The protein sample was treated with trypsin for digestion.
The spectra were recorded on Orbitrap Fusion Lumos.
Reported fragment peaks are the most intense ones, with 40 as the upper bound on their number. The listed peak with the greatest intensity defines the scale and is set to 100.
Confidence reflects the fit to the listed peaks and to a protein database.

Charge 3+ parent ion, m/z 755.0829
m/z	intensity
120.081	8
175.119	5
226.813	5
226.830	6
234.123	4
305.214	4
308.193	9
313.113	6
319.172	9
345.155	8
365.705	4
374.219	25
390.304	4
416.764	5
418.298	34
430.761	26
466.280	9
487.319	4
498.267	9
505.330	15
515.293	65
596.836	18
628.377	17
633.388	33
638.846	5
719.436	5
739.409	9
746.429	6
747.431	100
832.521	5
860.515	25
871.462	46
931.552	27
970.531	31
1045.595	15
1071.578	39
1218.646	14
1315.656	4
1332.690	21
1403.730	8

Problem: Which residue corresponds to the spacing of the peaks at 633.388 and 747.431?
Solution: The gap equals 114.043 and corresponds to asparagine (N), which has a residue mass of 114.043.

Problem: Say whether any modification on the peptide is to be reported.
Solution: Yes, the peptide has a TMTpro tag on the N-terminus.

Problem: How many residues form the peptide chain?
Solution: The peptide is 18 residues long.

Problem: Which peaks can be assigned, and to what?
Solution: 175.119: y1 +R, 319.172: y3 +GS, 515.293: y5 +PV, 628.377: y6 +L, 871.462: y8 +DQ, 970.531: y9 +V, 1071.578: y10 +T, 1218.646: y11 +F, 1332.690: y12 +N, 1403.730: y13 +A, 418.298: b1 +(tmtpro)-I, 505.330: b2 +S, 633.388: b3 +Q, 747.431: b4 +N, 860.515: b5 +L, 931.552: b6 +A, 1045.595: b7 +N, 498.267: y5-NH3, 739.409: y7-NH3, 1315.656: y12-NH3, 487.319: b2-H2O, 390.304: a1, 719.436: a4, 832.521: a5, 120.081: imm F, 305.214: whole tag

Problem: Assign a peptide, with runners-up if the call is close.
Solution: (tmtpro)-ISQNLANFTVDQLPVGSR (prob. 99%)

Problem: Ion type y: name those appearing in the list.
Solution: y1, y3, y5, y6, y8, y9, y10, y11, y12 and y13.

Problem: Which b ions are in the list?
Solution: b1, b2, b3, b4, b5, b6 and b7.

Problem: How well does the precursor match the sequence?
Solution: Error -1.1 ppm vs. calculated m/z 755.0837.

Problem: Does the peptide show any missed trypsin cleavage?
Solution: It has none.